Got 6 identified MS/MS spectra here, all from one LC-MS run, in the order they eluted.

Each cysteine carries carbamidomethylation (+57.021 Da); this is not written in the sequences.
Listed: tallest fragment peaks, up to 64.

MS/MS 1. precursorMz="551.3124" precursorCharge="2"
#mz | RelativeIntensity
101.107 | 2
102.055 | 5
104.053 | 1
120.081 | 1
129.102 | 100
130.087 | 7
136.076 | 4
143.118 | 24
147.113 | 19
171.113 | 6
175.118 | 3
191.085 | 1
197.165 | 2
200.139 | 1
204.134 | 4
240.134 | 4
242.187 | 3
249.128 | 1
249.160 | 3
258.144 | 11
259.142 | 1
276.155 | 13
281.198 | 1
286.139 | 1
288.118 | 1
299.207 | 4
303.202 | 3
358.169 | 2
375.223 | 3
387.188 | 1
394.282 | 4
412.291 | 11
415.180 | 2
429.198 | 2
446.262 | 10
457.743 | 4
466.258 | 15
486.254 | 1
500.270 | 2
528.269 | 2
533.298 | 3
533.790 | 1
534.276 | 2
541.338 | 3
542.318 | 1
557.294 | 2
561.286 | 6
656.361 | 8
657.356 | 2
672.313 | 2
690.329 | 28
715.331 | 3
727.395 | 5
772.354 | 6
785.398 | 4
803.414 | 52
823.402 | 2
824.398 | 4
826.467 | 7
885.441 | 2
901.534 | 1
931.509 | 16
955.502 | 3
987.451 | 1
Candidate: GLKLEDAVEK, probability 99%
Neutral mass: 1100.610 Da; Stretches of unproven order: G1-L2
Matched peaks:
101.107  imm. K
102.055  imm. E
129.102  y1-H2O
130.087  y1-NH3
143.118  a2
147.113  y1
171.113  b2
242.187  int LK
258.144  y2-H2O
276.155  y2
281.198  b3-H2O
286.139  int DAV
299.207  b3
375.223  y3
394.282  b4-H2O
412.291  b4
415.180  int EDAV
429.198  int LEDA
446.262  y4
457.743  y8-NH3++
466.258  y8++
486.254  int KLED
541.338  b5
561.286  y5
656.361  b6
672.313  y6-H2O
690.329  y6
727.395  b7
785.398  y7-H2O
803.414  y7
826.467  b8
931.509  y8
955.502  b9

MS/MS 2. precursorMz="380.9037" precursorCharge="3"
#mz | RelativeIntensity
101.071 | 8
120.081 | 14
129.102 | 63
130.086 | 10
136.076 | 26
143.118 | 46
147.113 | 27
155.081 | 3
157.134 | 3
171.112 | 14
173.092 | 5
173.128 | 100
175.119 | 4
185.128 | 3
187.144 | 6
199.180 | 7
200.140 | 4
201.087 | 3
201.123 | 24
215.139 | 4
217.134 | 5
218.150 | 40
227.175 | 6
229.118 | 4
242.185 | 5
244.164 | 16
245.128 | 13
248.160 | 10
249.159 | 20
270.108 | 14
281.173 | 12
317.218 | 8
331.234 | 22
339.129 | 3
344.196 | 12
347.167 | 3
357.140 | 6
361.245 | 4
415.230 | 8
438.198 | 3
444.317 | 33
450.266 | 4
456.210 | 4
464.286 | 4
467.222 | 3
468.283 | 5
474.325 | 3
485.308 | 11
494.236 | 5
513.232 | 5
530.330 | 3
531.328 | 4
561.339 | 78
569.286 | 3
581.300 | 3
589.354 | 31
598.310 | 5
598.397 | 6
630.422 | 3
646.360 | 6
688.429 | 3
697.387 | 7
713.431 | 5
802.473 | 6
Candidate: LKPGDSVLLAK, probability 99%
Neutral mass: 1139.689 Da; Stretches of unproven order: L1-K2, G4-D5
Matched peaks:
129.102  y1-H2O
130.086  y1-NH3
147.113  y1
200.140  y2-H2O
201.123  y2-NH3
218.150  y2
242.185  b2
270.108  int PGD
331.234  y3
357.140  int PGDS
444.317  y4
450.266  y9++
456.210  int PGDSV
581.300  b6-NH3
598.310  b6
630.422  y6
697.387  b7
802.473  y8

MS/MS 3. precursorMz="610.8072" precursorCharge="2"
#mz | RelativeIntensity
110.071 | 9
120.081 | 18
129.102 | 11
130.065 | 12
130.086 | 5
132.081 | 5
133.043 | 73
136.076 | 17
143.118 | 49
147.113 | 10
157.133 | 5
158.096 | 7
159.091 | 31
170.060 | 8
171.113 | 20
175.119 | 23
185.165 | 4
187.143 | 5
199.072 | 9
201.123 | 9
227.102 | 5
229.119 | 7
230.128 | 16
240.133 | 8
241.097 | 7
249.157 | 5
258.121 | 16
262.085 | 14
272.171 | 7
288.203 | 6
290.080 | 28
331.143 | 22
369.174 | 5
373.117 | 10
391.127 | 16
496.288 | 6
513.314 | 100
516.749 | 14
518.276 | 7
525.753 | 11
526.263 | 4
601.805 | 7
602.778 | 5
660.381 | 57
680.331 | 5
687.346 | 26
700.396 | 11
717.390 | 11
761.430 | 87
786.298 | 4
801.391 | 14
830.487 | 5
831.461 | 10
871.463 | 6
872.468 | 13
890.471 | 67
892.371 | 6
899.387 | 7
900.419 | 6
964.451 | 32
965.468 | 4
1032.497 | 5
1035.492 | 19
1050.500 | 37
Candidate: GLCETFPQIR, probability 99%
Source protein: 7,8-dihydroneopterin aldolase (folB, Q1MFY6); Taxon: Rhizobium johnstonii; Neutral mass: 1219.600 Da; Stretches of unproven order: G1-L2, P7-Q8
Matched peaks:
120.081  imm. F
133.043  imm. C(cam)
143.118  a2
171.113  b2
175.119  y1
262.085  int CE-CO
288.203  y2
290.080  int CE
331.143  b3
373.117  int CET-H2O
391.127  int CET
496.288  y4-NH3
513.314  y4
516.749  y8-H2O++
525.753  y8++
601.805  parent-H2O++
660.381  y5
761.430  y6
872.468  y7-H2O
890.471  y7
1032.497  y8-H2O
1050.500  y8
Likely also present: WAYNPEGAWK (2+, m/z 611.29): y1 147.113, b2 258.121, y6 687.346, y7 801.391, y8 964.451, y9 1035.492

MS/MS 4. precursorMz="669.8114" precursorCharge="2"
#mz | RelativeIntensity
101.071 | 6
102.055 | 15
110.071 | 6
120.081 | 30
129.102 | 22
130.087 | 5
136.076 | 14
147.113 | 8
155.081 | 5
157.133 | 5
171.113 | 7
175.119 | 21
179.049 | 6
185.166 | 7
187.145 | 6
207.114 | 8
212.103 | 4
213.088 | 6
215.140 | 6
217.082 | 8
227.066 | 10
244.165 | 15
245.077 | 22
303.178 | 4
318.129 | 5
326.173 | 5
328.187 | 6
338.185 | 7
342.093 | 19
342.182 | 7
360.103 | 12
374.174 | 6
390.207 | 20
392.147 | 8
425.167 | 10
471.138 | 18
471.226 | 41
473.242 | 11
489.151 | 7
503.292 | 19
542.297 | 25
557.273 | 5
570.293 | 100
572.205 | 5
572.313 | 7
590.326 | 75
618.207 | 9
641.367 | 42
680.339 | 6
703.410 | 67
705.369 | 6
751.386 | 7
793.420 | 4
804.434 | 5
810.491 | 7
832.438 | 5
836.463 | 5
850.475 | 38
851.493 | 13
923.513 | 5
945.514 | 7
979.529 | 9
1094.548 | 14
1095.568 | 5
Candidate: EDDEFLSLSQR, probability 99%
Neutral mass: 1337.608 Da; Stretches of unproven order: E1-D2
Matched peaks:
101.071  imm. Q
102.055  a1
120.081  imm. F
175.119  y1
217.082  a2
227.066  b2-H2O
245.077  b2
303.178  y2
342.093  b3-H2O
360.103  b3
390.207  y3
392.147  int DEF
471.138  b4-H2O
489.151  b4
503.292  y4
572.313  y5-H2O
590.326  y5
618.207  b5-H2O
703.410  y6
850.475  y7
979.529  y8
1094.548  y9

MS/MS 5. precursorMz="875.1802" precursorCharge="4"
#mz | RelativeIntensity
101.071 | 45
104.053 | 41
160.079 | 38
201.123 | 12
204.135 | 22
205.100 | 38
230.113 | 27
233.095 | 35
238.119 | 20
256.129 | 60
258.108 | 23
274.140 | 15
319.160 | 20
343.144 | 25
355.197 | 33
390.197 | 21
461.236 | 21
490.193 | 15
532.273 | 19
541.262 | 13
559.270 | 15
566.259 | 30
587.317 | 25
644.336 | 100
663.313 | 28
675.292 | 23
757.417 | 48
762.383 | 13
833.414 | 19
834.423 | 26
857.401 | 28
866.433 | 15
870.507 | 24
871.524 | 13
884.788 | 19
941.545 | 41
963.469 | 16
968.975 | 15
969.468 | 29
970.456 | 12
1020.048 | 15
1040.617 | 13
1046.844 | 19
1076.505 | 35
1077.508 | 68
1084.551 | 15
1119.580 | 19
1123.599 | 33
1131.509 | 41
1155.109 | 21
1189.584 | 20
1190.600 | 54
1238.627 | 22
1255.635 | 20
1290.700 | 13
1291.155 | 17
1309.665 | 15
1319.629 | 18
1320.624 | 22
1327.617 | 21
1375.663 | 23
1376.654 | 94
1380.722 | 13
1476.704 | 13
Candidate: MTQEEDIAAEAAAETNRPTHSGFVALIGPTNAGK, probability 90%
Source protein: GTPase Era (era, Q1MJ53); Taxon: Rhizobium johnstonii; Neutral mass: 3496.692 Da; Stretches of unproven order: M1-T2, Q3-E4, E5-E10, A13-F23, P29-A32, G33-K34
Matched peaks:
101.071  imm. Q
104.053  imm. M
204.135  y2
205.100  a2
233.095  b2
238.119  int GPT-H2O
256.129  int GPT
343.144  b3-H2O
490.193  b4
587.317  y6
644.336  y7
757.417  y8
870.507  y9
941.545  y10
1040.617  y11
1119.580  y22++
1155.109  y23++
1190.600  y24++

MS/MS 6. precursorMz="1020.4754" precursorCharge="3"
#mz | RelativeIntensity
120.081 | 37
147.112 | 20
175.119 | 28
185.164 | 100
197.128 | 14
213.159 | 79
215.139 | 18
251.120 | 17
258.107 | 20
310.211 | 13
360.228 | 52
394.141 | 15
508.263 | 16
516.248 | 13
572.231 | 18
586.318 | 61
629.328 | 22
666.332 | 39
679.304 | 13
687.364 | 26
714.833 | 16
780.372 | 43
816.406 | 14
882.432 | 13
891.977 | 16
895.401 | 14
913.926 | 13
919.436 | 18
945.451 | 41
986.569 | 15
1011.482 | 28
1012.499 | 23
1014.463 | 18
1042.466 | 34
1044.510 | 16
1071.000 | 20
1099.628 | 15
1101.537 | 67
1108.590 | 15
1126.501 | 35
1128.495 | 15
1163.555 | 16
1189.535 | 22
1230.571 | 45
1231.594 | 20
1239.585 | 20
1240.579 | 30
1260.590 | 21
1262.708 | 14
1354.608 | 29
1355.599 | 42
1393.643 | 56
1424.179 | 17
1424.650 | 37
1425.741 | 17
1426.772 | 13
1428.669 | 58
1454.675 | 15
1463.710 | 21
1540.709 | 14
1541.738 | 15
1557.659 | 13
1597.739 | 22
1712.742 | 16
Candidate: VIFMDQGQIVEQNEPAAFFDNPQHER, probability 90%
Source protein: General L-amino acid transport ATP-binding protein AapP (aapP, Q52815); Taxon: Rhizobium johnstonii; Neutral mass: 3058.404 Da; Stretches of unproven order: V1-I2, M4-Q6, G7-Q8, V10-E14, P15-A16, P22-E25
Matched peaks:
120.081  imm. F
175.119  y1
185.164  a2
213.159  b2
360.228  b3
394.141  int FMD
666.332  y5
714.833  y12++
780.372  y6
895.401  y7
919.436  b8
1014.463  y17++
1042.466  y8
1071.000  y18++
1163.555  y20++
1189.535  y9
1260.590  y10
1428.669  y12
Likely also present: ITLDGFYEGVEETPDNIK (2+, m/z 1020.49): y1 147.112, b2 215.139, y5 586.318, y6 687.364, y7 816.406, y8 945.451, y10 1101.537, y12 1393.643, b13 1454.675, y13 1540.709, y14 1597.739

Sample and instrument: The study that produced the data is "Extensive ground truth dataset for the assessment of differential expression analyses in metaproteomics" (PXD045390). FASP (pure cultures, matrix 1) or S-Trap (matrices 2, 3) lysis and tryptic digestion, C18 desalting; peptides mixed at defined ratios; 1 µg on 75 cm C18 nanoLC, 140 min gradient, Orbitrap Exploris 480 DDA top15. The protease used was trypsin. Acquisition: HCD on Orbitrap Exploris 480.